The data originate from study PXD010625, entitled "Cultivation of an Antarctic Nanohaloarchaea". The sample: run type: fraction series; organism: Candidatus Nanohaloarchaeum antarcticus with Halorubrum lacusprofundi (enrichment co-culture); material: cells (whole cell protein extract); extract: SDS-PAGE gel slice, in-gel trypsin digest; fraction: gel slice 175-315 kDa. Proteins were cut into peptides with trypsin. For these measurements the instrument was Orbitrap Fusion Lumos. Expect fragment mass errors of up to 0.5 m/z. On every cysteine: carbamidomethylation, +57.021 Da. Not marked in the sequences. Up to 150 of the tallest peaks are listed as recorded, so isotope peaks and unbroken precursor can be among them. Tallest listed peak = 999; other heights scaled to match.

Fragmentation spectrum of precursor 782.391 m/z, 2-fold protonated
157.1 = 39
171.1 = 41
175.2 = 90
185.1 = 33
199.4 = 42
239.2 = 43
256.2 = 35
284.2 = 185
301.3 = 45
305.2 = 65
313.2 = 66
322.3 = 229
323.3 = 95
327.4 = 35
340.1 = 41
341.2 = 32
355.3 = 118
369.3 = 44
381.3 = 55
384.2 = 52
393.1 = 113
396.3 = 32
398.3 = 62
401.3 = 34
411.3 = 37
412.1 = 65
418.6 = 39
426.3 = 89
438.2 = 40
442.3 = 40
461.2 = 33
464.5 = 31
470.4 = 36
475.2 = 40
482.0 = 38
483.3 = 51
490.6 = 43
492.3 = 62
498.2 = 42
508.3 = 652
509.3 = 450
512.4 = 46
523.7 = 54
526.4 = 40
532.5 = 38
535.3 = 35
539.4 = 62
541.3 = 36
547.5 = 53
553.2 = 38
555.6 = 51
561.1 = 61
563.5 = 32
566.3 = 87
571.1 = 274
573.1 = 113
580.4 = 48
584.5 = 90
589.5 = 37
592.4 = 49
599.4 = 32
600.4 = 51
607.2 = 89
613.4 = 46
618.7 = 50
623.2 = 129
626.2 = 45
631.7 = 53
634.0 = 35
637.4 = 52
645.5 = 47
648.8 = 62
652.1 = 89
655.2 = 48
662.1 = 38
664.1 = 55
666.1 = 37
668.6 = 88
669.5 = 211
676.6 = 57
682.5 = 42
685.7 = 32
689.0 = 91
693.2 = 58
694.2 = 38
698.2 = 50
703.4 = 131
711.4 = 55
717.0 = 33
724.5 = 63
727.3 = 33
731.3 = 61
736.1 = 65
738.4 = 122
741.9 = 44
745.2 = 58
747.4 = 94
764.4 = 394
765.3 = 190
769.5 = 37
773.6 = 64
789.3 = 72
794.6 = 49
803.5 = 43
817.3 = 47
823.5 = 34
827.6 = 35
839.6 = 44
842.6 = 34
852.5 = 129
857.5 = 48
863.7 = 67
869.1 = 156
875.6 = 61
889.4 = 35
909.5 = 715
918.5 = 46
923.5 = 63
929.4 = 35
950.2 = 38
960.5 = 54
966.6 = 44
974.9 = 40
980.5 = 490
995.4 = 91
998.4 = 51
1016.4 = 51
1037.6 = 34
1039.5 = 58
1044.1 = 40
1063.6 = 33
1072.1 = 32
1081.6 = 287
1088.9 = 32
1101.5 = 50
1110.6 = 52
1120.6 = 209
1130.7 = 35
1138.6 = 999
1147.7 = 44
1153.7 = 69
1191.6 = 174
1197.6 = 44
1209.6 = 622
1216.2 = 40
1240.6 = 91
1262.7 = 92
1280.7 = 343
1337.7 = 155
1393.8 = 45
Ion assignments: 175.2 -> y1+, 322.3 -> y2+, 508.3 -> y4+, 852.5 -> y8+, 909.5 -> y9+, 980.5 -> y10+, 1081.6 -> y11+, 1138.6 -> y12+, 1209.6 -> y13+, 1280.7 -> y14+, 1393.8 -> y15+, 171.1 -> b2+, 284.2 -> b3+, 355.3 -> b4+, 426.3 -> b5+, 483.3 -> b6+, 584.5 -> b7+, 157.1 -> y1-H2O+, 305.2 -> y2-NH3+, 764.4 -> y7-NH3+, 1063.6 -> y11-H2O+, 1120.6 -> y12-H2O+, 1191.6 -> y13-H2O+, 1262.7 -> y14-H2O+, 566.3 -> b7-H2O+, 637.4 -> b8-H2O+, 398.3 -> a5+, 765.3 -> y7-NH3+ M+1
Rank 1: GLLAAGTAGAGTDGEFR
ID confidence: near certain, 99%
Alternative assignments: none in contention
PTMs: none | Chemical formula: C66H106N20O24 | Calculated mass: 1562.7689 Da | Share of listed intensity explained: 47%